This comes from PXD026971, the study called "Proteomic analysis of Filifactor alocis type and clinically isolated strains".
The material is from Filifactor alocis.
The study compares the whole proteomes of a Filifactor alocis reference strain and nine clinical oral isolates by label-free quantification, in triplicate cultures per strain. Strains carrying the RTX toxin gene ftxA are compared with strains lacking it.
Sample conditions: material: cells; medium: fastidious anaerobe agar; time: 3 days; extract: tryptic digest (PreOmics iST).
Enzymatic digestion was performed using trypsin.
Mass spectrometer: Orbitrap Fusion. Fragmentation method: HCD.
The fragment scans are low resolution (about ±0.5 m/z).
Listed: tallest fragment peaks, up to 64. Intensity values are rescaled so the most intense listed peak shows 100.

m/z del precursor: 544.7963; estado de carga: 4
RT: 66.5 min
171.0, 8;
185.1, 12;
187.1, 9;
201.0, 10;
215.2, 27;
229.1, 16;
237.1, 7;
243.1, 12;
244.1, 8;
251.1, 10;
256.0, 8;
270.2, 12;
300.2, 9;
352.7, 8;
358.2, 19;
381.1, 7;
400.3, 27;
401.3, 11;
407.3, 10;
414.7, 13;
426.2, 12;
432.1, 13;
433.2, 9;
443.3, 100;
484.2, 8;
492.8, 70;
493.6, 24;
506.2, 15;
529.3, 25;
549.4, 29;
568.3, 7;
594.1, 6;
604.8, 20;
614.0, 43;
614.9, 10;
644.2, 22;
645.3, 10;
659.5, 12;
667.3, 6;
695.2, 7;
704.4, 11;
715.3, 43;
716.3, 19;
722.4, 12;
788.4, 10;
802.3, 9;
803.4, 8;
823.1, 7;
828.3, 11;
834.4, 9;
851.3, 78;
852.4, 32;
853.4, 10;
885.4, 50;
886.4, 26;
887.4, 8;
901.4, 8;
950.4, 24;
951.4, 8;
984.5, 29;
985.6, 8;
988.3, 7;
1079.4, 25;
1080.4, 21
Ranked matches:
1. GVLHVSEEVEIVGLADEPRK (prob. 0.99)
Elemental formula: C95H158N26O32
Mass error: +1.2 ppm
Explained intensity: 65%
Bond coverage: 13 of 19
Neutral mass: 2175.156 Da
Order not fixed by the main ion series: G1-L3, S6-E8, P18-K20
Ion assignments:
270.2 → b(3)
358.2 → y(6) 2+
400.3 → y(3)
407.3 → b(4)
414.7 → y(7) 2+
426.2 → b(8) 2+
443.3 → y(8) 2+
492.8 → y(9) 2+
506.2 → b(5)
529.3 → y(4)
549.4 → y(10) 2+
614.0 → y(11) 2+
644.2 → y(5)
645.3 → y(5) isotope
704.4 → b(7)-H2O
715.3 → y(6)
716.3 → y(6) isotope
722.4 → b(14)-H2O 2+ or b(7)
828.3 → y(7)
851.3 → b(8)
852.4 → b(8) isotope
885.4 → y(8)
886.4 → y(8) isotope
950.4 → b(9)
951.4 → b(9) isotope
984.5 → y(9)
985.6 → y(9) isotope